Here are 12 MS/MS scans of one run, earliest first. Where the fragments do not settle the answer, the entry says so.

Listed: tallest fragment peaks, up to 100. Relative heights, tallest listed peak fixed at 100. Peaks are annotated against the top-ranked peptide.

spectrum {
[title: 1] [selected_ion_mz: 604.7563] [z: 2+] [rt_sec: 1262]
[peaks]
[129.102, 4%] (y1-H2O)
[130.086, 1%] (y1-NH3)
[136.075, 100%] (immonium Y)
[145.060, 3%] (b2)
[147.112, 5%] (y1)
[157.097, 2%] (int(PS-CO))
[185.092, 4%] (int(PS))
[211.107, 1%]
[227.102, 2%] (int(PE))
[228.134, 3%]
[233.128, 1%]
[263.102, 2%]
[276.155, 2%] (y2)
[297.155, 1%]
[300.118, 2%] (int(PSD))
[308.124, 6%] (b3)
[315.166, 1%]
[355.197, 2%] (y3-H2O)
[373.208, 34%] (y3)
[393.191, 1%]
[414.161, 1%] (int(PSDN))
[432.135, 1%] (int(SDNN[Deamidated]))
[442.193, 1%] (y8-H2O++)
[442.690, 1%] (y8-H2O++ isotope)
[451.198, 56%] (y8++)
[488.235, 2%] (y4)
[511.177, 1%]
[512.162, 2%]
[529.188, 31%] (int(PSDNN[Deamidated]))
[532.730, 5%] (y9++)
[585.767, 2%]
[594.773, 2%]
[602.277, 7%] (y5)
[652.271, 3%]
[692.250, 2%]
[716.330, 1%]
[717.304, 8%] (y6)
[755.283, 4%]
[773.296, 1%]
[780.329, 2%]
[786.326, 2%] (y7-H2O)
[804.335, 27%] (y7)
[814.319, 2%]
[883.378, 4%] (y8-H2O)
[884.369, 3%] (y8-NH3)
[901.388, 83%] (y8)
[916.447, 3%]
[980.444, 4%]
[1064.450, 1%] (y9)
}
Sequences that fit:
1. SGYPSDNN[Deamidated]PEK: 95%
Error: -1.0 ppm; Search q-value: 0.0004; Neutral mass: 1207.498 Da; Residues whose order the peaks leave open: S1-G2

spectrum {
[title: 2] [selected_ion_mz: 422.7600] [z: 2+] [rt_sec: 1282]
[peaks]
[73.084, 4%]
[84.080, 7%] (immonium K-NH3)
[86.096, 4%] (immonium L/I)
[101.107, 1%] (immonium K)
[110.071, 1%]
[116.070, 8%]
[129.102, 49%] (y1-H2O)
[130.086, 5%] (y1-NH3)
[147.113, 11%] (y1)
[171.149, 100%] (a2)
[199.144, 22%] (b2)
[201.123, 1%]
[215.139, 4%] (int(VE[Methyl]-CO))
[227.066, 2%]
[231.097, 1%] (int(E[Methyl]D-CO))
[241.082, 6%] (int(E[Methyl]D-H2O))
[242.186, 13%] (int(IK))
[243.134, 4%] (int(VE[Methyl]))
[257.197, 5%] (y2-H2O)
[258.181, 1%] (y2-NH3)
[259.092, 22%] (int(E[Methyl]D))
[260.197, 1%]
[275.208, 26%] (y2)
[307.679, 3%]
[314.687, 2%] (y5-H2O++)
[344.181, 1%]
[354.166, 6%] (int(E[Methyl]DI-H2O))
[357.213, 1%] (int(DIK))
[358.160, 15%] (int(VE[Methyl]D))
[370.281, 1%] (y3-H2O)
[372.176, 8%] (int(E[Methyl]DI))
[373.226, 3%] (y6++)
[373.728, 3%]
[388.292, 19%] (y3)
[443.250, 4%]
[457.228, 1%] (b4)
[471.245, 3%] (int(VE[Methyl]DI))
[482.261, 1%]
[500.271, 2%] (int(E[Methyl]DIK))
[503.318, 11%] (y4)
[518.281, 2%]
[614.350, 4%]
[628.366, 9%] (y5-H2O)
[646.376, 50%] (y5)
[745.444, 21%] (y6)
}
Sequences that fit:
1. VVE[Methyl]DIKK: 90%
Error: -1.3 ppm; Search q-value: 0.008; Neutral mass: 843.505 Da; Residues whose order the peaks leave open: none

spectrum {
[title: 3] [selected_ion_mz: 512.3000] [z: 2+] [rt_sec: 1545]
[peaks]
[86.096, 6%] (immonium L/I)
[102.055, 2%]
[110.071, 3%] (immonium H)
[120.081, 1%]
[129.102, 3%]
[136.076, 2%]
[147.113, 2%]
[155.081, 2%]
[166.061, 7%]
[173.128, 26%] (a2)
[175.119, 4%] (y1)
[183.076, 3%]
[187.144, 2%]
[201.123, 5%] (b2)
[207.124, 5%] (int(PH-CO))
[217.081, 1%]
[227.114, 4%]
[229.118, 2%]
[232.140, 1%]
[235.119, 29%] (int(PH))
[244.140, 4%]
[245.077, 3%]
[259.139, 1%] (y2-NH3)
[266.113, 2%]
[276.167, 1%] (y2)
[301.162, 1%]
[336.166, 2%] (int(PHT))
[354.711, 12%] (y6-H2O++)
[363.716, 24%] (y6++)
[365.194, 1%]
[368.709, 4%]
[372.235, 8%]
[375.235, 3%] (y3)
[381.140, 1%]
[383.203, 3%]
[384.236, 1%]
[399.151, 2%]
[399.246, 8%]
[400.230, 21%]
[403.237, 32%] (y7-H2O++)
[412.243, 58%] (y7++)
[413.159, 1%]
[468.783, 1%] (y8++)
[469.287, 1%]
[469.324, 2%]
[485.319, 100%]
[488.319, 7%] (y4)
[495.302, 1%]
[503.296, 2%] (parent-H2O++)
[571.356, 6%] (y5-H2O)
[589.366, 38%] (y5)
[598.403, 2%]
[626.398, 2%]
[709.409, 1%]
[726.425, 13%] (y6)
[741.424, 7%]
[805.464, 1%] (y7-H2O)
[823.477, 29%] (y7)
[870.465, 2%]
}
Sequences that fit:
1. SLPHTIVTR: 99%
Error: -1.8 ppm; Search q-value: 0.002; Neutral mass: 1022.585 Da; Residues whose order the peaks leave open: none

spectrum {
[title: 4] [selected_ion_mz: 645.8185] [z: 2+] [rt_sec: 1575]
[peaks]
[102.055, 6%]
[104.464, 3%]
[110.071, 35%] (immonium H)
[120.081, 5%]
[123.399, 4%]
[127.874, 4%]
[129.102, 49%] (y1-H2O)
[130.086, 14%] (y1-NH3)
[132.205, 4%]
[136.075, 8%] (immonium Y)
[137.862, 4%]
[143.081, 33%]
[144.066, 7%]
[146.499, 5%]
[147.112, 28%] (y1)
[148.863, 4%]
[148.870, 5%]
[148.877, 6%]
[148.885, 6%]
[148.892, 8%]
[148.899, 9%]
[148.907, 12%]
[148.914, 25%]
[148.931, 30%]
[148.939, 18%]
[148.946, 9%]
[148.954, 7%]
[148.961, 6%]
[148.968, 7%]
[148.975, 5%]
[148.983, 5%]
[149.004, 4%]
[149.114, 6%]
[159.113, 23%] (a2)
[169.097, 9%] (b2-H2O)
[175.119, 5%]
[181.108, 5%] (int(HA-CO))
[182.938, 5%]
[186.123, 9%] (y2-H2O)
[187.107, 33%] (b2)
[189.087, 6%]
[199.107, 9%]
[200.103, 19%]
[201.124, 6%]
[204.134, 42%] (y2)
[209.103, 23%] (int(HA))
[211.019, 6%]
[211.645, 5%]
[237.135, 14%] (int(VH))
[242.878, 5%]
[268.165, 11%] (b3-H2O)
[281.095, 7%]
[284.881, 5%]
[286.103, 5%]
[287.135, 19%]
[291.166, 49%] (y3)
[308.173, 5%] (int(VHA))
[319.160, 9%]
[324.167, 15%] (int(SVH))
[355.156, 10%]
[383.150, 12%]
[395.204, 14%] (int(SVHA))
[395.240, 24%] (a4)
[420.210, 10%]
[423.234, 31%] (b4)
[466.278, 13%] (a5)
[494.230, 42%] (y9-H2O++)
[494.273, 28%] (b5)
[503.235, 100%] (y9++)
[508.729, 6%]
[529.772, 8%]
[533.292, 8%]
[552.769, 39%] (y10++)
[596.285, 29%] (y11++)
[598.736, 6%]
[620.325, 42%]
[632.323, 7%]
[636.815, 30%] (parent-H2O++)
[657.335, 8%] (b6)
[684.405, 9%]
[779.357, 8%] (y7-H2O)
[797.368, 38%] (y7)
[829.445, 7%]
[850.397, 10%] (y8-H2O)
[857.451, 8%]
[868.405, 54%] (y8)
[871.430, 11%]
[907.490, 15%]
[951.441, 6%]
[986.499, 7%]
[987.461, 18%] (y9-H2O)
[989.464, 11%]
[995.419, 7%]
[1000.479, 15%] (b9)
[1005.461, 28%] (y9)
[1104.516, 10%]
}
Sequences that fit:
1. VSVHAYS[Formyl]LDSGK: 75%
Neutral mass: 1289.622 Da

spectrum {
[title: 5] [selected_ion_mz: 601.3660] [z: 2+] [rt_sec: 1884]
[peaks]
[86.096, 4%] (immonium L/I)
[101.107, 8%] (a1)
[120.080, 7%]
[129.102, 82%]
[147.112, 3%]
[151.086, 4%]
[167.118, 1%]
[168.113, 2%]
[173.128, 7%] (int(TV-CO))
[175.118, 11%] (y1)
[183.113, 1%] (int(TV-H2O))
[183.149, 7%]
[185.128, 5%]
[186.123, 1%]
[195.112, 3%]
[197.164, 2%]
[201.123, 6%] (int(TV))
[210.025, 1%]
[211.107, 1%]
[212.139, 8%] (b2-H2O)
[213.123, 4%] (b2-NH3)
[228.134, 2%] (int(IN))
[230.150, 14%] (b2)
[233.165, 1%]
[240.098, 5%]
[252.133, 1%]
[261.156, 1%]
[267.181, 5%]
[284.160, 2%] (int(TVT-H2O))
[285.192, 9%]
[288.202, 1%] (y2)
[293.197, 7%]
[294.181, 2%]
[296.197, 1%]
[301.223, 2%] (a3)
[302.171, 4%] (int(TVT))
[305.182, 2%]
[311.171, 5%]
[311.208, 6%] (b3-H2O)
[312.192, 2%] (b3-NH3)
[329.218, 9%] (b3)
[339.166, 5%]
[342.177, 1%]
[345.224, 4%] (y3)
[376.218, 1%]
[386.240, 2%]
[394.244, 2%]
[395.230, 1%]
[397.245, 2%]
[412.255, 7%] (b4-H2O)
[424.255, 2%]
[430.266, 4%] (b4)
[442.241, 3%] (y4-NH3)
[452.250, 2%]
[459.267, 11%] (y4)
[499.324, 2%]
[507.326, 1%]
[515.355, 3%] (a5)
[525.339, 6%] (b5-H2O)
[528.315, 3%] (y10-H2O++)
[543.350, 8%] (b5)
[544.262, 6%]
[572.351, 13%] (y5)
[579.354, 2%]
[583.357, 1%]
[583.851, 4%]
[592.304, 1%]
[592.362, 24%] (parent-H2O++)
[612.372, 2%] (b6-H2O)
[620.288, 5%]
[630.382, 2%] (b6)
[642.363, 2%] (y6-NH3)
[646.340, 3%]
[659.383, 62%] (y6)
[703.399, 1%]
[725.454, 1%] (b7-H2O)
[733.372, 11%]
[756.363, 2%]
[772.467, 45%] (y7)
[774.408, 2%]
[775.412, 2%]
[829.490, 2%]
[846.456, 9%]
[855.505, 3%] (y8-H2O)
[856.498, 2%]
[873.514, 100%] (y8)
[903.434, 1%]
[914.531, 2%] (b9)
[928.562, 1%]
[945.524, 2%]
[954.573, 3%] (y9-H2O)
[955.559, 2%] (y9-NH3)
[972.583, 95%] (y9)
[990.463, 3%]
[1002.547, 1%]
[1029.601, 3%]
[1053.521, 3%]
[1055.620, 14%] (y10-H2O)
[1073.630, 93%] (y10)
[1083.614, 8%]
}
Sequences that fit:
1. KTVTLSINGIR: 99%
Error: -1.3 ppm; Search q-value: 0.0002; Neutral mass: 1200.717 Da; Residues whose order the peaks leave open: none

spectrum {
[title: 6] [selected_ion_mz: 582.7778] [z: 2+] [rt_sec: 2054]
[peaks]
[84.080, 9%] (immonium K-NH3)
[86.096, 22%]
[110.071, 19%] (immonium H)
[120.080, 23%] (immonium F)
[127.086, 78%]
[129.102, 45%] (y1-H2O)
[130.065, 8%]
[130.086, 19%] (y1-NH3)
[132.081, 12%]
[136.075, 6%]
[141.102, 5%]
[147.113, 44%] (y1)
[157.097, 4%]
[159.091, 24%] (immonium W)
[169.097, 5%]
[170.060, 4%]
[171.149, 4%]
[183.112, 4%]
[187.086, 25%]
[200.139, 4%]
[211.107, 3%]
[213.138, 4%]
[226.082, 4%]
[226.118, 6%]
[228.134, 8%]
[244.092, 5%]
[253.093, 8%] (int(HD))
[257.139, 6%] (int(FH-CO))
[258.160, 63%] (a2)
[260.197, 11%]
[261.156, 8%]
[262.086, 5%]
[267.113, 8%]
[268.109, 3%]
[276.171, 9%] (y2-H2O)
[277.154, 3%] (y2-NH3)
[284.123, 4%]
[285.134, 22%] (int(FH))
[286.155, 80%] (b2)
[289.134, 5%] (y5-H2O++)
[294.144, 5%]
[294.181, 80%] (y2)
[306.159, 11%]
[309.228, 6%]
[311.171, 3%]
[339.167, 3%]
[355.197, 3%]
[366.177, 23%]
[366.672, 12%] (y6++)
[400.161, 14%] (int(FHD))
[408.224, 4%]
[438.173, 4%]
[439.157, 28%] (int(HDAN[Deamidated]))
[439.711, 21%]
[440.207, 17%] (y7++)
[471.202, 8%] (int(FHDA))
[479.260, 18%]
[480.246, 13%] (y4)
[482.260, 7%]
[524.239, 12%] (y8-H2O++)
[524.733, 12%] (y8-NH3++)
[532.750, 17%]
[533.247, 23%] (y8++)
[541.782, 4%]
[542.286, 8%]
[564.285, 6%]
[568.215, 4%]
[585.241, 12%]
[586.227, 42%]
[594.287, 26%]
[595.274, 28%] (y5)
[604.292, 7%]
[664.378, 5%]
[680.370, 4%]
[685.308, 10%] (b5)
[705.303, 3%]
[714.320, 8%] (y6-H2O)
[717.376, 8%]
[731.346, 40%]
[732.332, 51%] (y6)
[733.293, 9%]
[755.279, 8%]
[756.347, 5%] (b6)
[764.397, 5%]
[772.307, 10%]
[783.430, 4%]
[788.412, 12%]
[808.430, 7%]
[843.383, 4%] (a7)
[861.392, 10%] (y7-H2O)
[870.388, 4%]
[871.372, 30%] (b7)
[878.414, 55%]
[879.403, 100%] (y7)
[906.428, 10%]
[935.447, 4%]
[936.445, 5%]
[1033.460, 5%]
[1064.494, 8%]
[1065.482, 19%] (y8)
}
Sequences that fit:
1. VWFHDAN[Deamidated]FK: 99%
Error: +0.9 ppm; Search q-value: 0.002; Neutral mass: 1163.541 Da; Residues whose order the peaks leave open: none

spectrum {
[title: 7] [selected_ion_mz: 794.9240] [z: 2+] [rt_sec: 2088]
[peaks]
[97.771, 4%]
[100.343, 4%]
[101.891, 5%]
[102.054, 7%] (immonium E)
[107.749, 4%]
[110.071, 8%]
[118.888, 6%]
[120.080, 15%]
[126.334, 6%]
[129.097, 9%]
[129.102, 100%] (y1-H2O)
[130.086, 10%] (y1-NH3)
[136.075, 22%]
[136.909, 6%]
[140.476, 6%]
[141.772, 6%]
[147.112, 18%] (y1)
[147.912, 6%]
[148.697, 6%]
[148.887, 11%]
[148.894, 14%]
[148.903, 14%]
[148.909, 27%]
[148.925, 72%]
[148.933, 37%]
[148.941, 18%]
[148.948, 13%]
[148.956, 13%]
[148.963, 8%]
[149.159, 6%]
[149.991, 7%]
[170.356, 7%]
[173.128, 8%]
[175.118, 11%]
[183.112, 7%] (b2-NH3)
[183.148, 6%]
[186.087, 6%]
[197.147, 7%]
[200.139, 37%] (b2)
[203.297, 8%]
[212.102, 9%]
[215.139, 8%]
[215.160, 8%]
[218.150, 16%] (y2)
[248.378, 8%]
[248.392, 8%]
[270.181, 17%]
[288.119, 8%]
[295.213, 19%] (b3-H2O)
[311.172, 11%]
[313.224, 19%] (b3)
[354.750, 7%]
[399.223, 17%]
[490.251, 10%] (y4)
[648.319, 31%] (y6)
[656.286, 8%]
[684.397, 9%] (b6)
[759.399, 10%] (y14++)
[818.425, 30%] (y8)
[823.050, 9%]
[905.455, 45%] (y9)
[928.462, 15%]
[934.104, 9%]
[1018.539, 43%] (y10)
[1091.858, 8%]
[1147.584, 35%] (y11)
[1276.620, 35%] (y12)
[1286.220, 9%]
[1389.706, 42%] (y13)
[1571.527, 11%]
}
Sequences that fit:
1. AKLEELSGLSAE[Methyl]EAK: 45%
2. AKLEELSGLSAEE[Methyl]AK: 45%
The peaks do not settle the modification site.
Neutral mass: 1587.833 Da

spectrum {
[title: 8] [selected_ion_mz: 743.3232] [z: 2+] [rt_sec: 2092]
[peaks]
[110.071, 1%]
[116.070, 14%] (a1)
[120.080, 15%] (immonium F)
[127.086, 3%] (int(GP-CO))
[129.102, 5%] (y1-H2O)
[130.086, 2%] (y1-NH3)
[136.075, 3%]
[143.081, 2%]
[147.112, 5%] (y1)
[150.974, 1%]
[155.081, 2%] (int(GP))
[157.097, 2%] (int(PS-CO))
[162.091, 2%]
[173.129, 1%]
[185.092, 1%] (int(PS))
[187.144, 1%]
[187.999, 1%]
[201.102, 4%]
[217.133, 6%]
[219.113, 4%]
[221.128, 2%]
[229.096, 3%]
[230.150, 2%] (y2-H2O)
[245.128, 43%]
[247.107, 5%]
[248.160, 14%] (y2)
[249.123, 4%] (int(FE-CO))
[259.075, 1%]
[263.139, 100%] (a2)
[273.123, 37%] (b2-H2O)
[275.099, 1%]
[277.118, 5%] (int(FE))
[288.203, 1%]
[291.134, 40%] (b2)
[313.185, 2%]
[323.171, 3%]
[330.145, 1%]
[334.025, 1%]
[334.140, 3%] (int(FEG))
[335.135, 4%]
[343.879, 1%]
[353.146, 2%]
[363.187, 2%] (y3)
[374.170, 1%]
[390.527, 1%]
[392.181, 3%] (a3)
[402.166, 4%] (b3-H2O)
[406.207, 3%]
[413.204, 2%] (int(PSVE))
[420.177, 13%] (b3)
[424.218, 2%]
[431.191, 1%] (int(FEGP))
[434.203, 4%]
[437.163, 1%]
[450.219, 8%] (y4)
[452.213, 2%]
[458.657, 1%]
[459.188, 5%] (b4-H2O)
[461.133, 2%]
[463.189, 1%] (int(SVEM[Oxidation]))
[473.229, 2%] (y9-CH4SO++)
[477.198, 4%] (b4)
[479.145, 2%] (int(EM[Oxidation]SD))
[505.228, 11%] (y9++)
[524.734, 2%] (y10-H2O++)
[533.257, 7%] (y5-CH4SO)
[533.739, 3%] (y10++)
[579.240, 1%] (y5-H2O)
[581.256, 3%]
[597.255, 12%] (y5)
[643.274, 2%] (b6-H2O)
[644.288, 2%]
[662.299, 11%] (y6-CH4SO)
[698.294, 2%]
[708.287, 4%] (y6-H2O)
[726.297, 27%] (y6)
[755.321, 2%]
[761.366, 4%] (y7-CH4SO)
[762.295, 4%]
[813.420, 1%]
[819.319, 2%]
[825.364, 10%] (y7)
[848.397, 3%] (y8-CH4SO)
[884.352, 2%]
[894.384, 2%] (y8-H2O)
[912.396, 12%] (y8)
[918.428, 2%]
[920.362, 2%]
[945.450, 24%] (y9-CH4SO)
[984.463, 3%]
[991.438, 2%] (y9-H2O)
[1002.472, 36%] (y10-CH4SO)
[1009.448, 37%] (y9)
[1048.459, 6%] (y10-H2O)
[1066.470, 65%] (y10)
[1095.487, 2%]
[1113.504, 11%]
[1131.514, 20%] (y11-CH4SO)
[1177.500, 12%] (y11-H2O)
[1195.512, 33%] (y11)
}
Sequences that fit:
1. [Acetyl]-TFEGPSVEM[Oxidation]SDTK: 85%
Error: -1.5 ppm; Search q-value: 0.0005; Neutral mass: 1484.632 Da; Residues whose order the peaks leave open: T1-F2

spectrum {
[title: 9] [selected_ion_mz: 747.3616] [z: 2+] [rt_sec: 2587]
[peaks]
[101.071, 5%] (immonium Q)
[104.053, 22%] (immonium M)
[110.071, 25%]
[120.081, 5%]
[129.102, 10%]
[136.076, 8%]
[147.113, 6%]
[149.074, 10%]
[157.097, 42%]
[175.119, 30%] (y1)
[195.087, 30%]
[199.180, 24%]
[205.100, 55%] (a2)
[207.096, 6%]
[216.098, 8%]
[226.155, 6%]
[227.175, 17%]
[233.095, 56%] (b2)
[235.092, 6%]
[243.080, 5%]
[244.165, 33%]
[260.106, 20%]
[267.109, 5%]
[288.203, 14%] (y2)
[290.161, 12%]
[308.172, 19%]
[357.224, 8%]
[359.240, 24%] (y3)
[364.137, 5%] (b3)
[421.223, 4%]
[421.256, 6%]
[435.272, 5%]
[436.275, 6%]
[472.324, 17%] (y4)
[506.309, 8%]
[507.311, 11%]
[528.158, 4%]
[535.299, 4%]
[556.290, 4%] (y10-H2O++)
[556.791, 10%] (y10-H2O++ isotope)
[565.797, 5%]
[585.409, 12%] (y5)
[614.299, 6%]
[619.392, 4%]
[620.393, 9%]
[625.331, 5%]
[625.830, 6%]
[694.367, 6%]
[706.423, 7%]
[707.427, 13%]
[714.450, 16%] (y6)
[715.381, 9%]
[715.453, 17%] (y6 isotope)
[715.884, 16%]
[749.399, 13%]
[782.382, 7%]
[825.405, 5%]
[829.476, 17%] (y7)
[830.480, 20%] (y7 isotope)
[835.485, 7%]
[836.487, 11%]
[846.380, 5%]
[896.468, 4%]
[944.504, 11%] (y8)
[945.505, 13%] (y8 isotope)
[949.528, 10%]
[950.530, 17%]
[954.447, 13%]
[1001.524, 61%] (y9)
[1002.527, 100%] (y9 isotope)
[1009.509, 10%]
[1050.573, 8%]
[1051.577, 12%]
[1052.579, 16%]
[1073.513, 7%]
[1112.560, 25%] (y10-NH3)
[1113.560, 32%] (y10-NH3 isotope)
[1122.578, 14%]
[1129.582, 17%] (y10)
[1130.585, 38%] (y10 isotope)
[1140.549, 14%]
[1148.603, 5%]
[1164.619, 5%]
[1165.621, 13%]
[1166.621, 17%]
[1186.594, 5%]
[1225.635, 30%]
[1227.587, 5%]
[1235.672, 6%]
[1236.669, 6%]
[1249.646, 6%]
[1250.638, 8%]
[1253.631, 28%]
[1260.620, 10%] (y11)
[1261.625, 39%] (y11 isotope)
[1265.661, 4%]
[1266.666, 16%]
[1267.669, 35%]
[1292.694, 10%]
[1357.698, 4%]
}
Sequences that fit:
1. TMMQGDDEIIALR at M+1: 99%
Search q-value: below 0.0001; Neutral mass: 1492.709 Da (M+1 peak); Residues whose order the peaks leave open: T1-M2

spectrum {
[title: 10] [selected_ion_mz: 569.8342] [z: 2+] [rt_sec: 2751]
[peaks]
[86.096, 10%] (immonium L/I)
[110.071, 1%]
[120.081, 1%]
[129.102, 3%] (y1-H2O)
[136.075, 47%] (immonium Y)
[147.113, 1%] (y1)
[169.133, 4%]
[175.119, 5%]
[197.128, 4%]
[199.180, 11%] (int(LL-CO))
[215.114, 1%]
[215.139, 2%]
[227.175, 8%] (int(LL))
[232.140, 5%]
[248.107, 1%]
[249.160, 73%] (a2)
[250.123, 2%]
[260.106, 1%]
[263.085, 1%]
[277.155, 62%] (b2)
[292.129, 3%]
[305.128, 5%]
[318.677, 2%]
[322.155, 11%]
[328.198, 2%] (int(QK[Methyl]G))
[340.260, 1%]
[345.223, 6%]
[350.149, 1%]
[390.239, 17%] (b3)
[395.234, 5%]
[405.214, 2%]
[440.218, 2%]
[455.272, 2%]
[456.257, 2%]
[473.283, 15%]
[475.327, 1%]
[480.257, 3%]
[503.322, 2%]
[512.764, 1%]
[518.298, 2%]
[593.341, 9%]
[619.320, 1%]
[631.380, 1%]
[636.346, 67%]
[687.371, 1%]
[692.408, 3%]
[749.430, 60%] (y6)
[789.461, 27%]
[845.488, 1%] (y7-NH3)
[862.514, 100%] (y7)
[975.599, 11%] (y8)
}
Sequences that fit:
1. YLLM[Oxidation]QK[Methyl]GKK: 45%
2. YLLM[Oxidation]QKGK[Methyl]K: 45%
The peaks do not settle the modification site.
Neutral mass: 1137.654 Da

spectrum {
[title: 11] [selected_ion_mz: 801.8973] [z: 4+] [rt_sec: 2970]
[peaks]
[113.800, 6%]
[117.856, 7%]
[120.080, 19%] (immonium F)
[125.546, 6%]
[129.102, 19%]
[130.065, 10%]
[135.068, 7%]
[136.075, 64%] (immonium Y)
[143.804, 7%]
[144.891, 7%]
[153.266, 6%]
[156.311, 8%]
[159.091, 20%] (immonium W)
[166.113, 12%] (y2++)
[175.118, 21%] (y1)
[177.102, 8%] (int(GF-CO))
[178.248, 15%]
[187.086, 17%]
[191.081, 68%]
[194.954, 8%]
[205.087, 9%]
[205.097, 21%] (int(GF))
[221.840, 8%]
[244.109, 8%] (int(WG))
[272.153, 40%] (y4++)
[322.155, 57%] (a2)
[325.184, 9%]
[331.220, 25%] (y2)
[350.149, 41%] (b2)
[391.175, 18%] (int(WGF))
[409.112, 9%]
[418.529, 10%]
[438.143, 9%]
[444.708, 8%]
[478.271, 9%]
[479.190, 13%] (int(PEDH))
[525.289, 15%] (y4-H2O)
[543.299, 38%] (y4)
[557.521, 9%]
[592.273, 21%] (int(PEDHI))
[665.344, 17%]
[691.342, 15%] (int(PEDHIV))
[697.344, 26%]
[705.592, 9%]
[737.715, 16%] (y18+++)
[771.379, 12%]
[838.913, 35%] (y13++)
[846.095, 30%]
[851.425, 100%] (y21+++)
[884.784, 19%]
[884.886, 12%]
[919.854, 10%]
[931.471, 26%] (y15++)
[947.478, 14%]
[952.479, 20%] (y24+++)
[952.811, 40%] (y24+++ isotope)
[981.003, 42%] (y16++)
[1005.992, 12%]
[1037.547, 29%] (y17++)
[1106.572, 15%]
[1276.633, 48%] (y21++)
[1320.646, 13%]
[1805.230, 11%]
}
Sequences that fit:
1. YWGFVPEDHIVGKPLFVW[Oxidation]WSSDPDRR: 20%
2. YWGFVPEDHIVGKPLFVWW[Oxidation]SSDPDRR: 20%
The peaks do not settle the modification site.
Neutral mass: 3203.560 Da

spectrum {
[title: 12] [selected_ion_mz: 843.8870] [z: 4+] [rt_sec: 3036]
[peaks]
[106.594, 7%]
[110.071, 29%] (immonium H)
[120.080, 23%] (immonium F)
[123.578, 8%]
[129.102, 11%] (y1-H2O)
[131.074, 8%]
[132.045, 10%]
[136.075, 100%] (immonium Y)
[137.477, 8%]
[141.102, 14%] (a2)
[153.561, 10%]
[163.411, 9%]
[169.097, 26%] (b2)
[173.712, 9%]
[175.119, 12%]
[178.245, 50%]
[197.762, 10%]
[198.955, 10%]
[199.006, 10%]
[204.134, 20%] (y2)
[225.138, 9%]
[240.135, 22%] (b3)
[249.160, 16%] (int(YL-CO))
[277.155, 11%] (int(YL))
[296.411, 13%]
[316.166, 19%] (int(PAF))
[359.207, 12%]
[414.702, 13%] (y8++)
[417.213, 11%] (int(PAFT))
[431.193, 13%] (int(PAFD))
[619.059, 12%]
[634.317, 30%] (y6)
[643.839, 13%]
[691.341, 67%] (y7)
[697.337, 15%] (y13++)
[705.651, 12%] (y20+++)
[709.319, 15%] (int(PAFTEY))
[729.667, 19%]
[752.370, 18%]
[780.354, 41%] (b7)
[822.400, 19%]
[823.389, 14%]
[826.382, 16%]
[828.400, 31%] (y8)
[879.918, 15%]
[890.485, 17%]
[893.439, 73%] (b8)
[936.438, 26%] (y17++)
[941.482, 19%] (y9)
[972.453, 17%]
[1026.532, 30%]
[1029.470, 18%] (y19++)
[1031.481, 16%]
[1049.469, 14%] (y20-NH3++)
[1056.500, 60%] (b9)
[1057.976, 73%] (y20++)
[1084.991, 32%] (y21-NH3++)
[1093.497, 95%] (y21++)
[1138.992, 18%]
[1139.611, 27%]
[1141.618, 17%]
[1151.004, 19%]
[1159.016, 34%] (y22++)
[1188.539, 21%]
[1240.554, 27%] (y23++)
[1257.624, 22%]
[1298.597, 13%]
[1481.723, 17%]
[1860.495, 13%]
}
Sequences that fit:
1. APAFTEYLYMAGDANSW[Trp->Kynurenin]SHSDILHGPAFDGK: 80%
Neutral mass: 3371.519 Da

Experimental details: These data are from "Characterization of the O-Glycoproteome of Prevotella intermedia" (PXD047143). The sample under study is from Prevotella intermedia ATCC 25611 = DSM 20706. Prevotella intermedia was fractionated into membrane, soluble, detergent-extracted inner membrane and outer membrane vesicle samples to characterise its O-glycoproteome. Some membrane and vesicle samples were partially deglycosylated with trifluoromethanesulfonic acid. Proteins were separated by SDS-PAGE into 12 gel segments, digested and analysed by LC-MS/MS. Conditions of this sample: strain: ATCC 25611. Peptides were generated by digestion with trypsin. Instrument | Orbitrap Fusion Lumos.